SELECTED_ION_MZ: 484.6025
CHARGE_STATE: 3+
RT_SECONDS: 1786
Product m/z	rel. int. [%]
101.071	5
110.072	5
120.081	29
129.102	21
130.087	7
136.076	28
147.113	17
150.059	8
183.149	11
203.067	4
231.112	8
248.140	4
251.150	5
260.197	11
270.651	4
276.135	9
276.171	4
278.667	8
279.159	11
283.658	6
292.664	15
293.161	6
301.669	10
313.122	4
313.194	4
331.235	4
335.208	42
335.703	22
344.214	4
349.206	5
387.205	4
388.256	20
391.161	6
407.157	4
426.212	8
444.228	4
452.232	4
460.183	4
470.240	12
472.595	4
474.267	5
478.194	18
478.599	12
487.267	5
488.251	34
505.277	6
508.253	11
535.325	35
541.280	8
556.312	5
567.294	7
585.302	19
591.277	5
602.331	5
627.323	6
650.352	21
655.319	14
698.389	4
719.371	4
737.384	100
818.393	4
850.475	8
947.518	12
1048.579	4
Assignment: QFKTPISDFGAIK, probability 99%
Elemental formula: C68H106N16O19; Calculated monoisotopic mass: 1450.7820 Da; Precursor error: +2.5 ppm; Intensity explained: 60%; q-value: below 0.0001; Neutral mass: 1450.786 Da; Residues whose order the peaks leave open: Q1-F2, K3-T4
Ions assigned: 101.071 -> a1; 120.081 -> imm(F); 129.102 -> y1-18; 130.087 -> y1-17; 147.113 -> y1; 203.067 -> internal SD; 248.140 -> a2; 260.197 -> y2; 276.135 -> b2; 276.171 -> internal FK; 292.664 -> b5-18^2; 301.669 -> b5^2; 331.235 -> y3; 349.206 -> b6-18^2; 387.205 -> b3-17; 388.256 -> y4; 391.161 -> internal DFGA; 407.157 -> internal SDFG; 474.267 -> y9^2; 478.599 -> prec-18^3; 487.267 -> b4-18; 488.251 -> b4-17; 505.277 -> b4; 535.325 -> y5; 585.302 -> b5-17; 602.331 -> b5; 650.352 -> y6; 698.389 -> b6-17; 719.371 -> y7-18; 737.384 -> y7; 850.475 -> y8; 947.518 -> y9

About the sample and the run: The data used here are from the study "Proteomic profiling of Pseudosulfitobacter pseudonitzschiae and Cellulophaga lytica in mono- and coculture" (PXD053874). The study's record names Cellulophaga lytica and Pseudosulfitobacter pseudonitzschiae. Enzymatic digestion was performed using trypsin. Acquired on Orbitrap Exploris 480 with HCD.